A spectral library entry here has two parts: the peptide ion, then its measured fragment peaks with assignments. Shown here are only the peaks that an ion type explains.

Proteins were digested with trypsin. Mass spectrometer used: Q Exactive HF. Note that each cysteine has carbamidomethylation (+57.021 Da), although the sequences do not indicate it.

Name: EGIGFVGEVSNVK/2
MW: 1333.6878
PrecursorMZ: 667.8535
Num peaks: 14
169.06 17 b2-H2O
187.07 46 b2
202.08 11 int(SN)
282.15 23 b3-H2O
286.14 18 int(VGE)
339.17 54 b4-H2O
360.22 21 y3
447.26 52 y4
546.32 16 y5
732.39 100 y7
814.43 22 y8-NH3
831.46 61 y8
978.52 18 y9
1035.55 64 y10
Estimated confidence: very strong, 99%